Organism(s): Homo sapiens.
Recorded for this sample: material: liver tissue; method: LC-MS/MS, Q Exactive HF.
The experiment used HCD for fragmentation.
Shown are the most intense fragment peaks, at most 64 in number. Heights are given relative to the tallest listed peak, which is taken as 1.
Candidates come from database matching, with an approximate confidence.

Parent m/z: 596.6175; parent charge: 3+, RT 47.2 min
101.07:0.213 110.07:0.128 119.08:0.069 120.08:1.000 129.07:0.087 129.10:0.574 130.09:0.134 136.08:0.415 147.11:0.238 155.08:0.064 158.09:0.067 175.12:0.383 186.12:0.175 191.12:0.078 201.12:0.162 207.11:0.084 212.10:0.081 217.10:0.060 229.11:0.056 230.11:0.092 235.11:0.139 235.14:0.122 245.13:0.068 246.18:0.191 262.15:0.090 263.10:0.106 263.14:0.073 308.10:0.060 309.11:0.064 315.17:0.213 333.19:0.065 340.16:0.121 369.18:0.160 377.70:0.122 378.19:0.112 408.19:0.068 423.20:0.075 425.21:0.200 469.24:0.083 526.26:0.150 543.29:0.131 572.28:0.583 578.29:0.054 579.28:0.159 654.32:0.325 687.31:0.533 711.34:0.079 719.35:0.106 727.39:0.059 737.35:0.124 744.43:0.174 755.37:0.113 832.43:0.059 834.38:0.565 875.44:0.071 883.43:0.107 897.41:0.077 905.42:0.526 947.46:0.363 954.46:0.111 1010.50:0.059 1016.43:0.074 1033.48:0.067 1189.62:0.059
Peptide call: KGEPGGQTQAFDFYSR - firm, 99%
Mods: none
Formula: C79H114N22O26
Calculated monoisotopic mass: 1786.8275 Da
Bonds covered: 13 of 15
From protein: Phenazine biosynthesis-like domain-containing protein (PBLD, P30039)
Position in protein: 201-216
Taxon: Homo sapiens
Peaks accounted for:
y1: 175.12
y2: 262.15
y3: 425.21
y4: 572.28
y5: 687.31
y6: 834.38
y7: 905.42
y8: 1033.48
b2: 186.12
b3: 315.17
b5: 469.24
b6: 526.26
b7: 654.32
b8: 755.37
b8^2: 378.19
b9: 883.43
b10: 954.46
y1-NH3: 158.09
y2-NH3: 245.13
y3-NH3: 408.19
b8-H2O^2: 369.18
PG internal: 155.08
PGG internal: 212.10
QT internal: 230.11
FD-CO internal: 235.11
FD internal: 263.10
PGGQ internal: 340.16
immonium Q: 101.07
immonium F: 120.08
immonium Y: 136.08